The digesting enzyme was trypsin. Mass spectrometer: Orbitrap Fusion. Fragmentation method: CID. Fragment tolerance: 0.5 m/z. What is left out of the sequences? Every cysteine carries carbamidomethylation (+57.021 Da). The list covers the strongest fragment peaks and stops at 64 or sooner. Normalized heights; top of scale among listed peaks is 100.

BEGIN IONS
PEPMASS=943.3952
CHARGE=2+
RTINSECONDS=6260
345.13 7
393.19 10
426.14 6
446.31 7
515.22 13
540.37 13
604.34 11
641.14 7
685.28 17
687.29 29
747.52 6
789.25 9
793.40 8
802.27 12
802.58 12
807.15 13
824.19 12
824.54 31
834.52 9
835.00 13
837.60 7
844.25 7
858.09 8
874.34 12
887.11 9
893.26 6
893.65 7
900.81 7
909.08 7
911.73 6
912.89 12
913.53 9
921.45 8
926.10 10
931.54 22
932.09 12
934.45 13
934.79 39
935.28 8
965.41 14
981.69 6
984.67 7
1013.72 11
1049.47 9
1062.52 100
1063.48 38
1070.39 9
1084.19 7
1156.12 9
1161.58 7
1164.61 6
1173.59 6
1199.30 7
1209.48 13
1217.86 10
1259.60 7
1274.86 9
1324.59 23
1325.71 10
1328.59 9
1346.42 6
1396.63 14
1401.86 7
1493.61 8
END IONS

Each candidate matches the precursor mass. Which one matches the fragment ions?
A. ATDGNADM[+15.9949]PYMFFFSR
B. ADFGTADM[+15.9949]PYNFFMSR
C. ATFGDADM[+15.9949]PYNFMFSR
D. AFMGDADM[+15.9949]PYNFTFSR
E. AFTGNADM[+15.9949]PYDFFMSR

Candidate E.

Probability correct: 0.99
Assigned peaks: 393.19 -> y3, 540.37 -> y4, 687.29 -> y5, 802.58 -> y6, 824.54 -> b8, 834.52 -> y14^2, 921.45 -> b9, 934.79 -> precursor-H2O^2, 965.41 -> y7, 1062.52 -> y8, 1063.48 -> y8+i, 1199.30 -> b11, 1209.48 -> y9, 1324.59 -> y10, 1325.71 -> y10+i, 1328.59 -> b12-H2O, 1346.42 -> b12, 1493.61 -> b13